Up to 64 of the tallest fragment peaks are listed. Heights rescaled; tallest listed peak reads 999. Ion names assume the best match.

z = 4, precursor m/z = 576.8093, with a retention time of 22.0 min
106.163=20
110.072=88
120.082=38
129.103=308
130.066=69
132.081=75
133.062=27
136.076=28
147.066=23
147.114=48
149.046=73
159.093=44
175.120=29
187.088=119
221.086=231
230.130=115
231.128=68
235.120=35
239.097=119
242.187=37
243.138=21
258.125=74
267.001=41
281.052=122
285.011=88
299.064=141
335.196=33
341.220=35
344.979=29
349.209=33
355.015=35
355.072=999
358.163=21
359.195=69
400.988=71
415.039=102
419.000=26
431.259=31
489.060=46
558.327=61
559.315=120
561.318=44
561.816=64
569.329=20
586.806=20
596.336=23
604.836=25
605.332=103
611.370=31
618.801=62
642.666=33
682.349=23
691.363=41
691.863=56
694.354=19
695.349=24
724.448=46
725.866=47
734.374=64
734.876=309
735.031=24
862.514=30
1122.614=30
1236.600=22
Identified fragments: 147.114 = y1, 359.195 = y3, 1236.600 = y11, 618.801 = y11²⁺, 642.666 = y17³⁺, 242.187 = b2, 129.103 = y1-H2O, 569.329 = y5-NH3, 586.806 = y11-CH4SO²⁺, 734.374 = b13-NH3²⁺, 110.072 = immonium H, 120.082 = immonium F, 136.076 = immonium Y
Candidate peptides:
1. IKHPSYTLKPGDM(ox)FSVKPDK, probability 0.90
Mods: oxidation on M13; Elemental formula: C105H166N26O30S; Error: +4.2 ppm; Share of listed intensity explained: 17%; Backbone bonds with an ion: 5 of 19; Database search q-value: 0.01; Source protein: Small ribosomal subunit protein uS4m (NAM9, P27929); Protein's organism: Saccharomyces cerevisiae; Stretches of unproven order: I1-K2, P4-K9, P10-K17, P18-D19

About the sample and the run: Biological source: Saccharomyces cerevisiae. Conditions of this sample: material: mitochondria; genotype: wild type; method: Orbitrap Exploris 480, DDA positive mode. The peptides result from digestion with trypsin. Spectra were acquired by HCD fragmentation.